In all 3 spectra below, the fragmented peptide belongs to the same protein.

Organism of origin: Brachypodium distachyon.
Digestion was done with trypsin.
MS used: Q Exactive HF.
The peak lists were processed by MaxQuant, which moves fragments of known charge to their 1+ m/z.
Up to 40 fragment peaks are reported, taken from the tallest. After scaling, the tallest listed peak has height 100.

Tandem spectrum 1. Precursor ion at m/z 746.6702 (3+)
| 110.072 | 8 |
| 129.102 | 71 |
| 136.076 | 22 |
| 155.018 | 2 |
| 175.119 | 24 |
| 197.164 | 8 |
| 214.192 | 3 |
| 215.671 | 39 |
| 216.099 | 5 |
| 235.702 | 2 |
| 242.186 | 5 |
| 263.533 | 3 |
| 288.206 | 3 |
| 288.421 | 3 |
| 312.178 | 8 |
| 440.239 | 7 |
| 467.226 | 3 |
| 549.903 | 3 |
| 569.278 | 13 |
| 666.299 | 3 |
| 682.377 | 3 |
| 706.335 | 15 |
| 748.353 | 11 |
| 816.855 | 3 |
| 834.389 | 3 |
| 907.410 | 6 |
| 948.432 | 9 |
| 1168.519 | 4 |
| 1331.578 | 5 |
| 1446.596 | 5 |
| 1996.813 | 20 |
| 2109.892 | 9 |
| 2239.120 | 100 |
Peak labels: 175.119 -> y1 +R, 312.178 -> y2 +H, 440.239 -> y3 +Q, 569.278 -> y4 +E, 706.335 -> y5 +H, 834.389 -> y6 +Q, 948.432 -> y7 +N, 1168.519 -> y9 +GY, 1331.578 -> y10 +Y, 666.299 -> y10^2, 1446.596 -> y11 +D, 1996.813 -> y16, 2109.892 -> y17 +L, 242.186 -> b2 +KL, 907.410 -> b8, 214.192 -> a2, 110.072 -> imm(H), 136.076 -> imm(Y)
Call: KLSDYGQDYGYNQHEQHR, 99%

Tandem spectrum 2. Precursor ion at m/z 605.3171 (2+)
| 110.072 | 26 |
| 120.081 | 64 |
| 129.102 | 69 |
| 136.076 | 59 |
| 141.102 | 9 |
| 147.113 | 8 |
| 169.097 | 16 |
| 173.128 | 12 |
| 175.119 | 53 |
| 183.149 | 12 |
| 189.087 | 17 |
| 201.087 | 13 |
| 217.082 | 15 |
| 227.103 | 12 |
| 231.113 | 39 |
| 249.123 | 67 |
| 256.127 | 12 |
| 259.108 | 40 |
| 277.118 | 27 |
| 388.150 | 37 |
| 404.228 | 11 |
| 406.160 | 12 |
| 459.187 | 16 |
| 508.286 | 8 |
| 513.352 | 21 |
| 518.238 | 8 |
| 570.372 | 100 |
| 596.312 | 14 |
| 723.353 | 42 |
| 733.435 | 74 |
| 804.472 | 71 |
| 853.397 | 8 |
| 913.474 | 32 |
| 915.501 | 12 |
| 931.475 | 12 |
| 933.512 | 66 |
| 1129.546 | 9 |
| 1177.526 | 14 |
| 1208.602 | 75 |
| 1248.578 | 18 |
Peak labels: 175.119 -> y1 +R, 513.352 -> y4 +PIK, 570.372 -> y5 +G, 733.435 -> y6 +Y, 804.472 -> y7 +A, 933.512 -> y8 +E, 277.118 -> b2 +EF, 406.160 -> b3 +E, 915.501 -> y8-18, 259.108 -> b2-18, 388.150 -> b3-18, 459.187 -> b4-18, 249.123 -> a2, 596.312 -> precursor-18^2, 201.087 -> EA internal, 120.081 -> imm(F), 136.076 -> imm(Y)
Call: EFEAYGPIKR, 99%

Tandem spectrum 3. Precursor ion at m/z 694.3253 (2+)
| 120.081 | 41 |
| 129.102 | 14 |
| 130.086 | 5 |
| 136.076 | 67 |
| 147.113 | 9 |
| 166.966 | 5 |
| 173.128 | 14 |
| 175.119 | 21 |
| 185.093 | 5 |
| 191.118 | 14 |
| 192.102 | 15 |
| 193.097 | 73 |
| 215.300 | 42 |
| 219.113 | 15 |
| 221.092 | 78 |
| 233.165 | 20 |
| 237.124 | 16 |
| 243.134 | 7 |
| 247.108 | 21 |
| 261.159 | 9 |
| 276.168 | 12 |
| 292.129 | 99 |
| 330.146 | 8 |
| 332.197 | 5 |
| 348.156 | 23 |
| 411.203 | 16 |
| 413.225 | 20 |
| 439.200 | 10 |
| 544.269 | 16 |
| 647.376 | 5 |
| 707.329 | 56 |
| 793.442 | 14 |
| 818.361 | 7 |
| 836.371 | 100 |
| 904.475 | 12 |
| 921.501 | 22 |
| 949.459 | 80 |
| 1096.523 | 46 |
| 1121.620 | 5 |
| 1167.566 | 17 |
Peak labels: 175.119 -> y1 +R, 276.168 -> y2 +T, 413.225 -> y3 +H, 544.269 -> y4 +M, 707.329 -> y5 +Y, 836.371 -> y6 +E, 949.459 -> y7 +I, 1096.523 -> y8 +F, 1167.566 -> y9 +A, 221.092 -> b2 +GY, 292.129 -> b3 +A, 439.200 -> b4 +F, 818.361 -> y6-18, 193.097 -> a2, 411.203 -> a4, 191.118 -> AF-28 internal, 219.113 -> AF internal, 233.165 -> FI-28 internal, 243.134 -> IE internal, 261.159 -> FI internal, 332.197 -> AFI internal, 120.081 -> imm(F), 136.076 -> imm(Y)
Call: GYAFIEYMHTR, 99%

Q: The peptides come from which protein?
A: RRM domain-containing protein (LOC100845610, I1I319).

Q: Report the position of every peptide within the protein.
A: EFEAYGPIKR (158-167), GYAFIEYMHTR (181-191), KLSDYGQDYGYNQHEQHR (400-417).

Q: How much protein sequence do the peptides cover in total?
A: 8% of the protein: 39 of 475 residues.